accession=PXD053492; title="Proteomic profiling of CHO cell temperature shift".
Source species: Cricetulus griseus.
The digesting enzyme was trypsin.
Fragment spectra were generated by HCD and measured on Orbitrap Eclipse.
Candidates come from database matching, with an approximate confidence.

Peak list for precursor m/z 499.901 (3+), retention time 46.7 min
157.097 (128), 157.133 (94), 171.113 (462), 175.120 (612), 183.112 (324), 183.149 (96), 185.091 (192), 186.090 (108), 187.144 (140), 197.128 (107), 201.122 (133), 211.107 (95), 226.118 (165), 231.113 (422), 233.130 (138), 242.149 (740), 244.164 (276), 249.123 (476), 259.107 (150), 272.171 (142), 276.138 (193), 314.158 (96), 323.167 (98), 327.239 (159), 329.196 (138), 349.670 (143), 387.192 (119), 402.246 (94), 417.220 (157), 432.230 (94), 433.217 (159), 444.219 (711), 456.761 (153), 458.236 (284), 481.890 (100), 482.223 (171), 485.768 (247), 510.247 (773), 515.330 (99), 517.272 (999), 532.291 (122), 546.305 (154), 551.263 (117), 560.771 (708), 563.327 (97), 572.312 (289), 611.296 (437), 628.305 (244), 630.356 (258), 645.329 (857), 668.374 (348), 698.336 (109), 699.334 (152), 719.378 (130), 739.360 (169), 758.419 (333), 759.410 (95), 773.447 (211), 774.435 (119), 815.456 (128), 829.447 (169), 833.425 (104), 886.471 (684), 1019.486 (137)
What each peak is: 175.120 is y1, 387.192 is y3, 444.219 is y4, 572.312 is y5, 719.378 is y6, 833.425 is y7, 417.220 is y7++, 1019.486 is y9, 510.247 is y9++, 560.771 is y10++, 611.296 is y11++, 259.107 is b2-H2O, 249.123 is a2
Sequences that fit:
#1 EFTTGENFKGPDR	0.99
Matched intensity: 30%; Cleavages seen: 9 of 12; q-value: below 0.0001; Neutral mass: 1496.681 Da
Likely interfering peptide: IGALQGAVDR, charge 2, m/z 500.28; its peaks: 171.113 is b2, 242.149 is b3, 517.272 is y5, 645.329 is y6, 829.447 is y8, 886.471 is y9